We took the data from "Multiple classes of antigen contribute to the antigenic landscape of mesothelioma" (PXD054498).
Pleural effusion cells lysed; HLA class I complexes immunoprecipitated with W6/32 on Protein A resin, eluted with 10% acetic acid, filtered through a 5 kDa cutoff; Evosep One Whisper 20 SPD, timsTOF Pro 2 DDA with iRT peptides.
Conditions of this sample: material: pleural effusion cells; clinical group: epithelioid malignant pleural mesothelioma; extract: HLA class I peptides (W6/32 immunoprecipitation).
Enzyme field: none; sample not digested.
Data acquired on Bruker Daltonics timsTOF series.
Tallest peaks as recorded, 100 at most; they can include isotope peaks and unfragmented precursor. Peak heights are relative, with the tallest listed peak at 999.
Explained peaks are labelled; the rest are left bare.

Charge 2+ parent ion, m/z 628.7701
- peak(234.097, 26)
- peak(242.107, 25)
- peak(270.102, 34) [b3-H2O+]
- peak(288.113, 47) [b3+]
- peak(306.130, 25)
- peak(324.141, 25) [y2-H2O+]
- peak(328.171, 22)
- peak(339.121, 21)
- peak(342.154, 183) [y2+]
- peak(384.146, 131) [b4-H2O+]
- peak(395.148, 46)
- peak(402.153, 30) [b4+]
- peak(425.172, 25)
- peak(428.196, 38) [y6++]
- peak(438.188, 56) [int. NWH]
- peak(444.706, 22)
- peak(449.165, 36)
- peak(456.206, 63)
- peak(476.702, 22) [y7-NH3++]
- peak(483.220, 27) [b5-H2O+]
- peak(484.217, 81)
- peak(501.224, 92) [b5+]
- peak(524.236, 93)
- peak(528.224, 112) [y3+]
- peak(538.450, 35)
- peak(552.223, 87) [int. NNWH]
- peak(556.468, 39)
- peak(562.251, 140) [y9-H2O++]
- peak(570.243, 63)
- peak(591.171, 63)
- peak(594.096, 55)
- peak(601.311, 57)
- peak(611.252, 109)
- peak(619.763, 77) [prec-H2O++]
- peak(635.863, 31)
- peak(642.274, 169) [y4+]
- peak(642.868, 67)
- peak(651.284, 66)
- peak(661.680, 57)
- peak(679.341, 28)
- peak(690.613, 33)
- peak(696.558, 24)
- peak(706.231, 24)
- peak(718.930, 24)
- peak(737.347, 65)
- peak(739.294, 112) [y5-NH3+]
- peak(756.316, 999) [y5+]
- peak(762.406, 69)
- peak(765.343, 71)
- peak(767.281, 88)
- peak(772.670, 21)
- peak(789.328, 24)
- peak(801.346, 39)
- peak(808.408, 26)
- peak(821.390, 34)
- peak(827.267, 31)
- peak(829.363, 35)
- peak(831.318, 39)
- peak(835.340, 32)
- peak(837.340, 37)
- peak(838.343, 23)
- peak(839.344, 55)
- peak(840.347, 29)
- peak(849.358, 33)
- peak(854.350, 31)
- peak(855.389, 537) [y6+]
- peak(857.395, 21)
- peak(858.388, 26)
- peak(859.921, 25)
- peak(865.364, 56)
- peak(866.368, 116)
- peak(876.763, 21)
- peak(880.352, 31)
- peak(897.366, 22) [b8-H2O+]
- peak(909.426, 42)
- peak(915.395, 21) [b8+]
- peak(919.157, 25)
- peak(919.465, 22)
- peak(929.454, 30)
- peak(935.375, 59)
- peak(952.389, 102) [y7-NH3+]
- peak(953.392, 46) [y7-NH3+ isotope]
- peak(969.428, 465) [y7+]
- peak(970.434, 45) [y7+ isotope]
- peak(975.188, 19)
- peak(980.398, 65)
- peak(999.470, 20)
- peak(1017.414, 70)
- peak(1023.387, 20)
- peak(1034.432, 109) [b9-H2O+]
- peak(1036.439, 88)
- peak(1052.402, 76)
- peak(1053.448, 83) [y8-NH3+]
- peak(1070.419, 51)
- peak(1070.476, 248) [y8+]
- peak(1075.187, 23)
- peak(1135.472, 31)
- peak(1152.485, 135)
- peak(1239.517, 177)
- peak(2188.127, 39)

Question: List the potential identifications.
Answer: DATNVNNWHW
Assignment confidence: very strong, 99%

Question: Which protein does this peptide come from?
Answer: Activator of 90 kDa heat shock protein ATPase homolog 1 (AHSA1, O95433), residues 18 to 27.

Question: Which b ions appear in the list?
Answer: b3, b4, b5 and b8.

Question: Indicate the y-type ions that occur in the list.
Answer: y2, y3, y4, y5, y6, y7 and y8.

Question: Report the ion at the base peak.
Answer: The annotation at m/z 756.316 is y5+, which stands for the last 5 residues (NNWHW), charge 1+.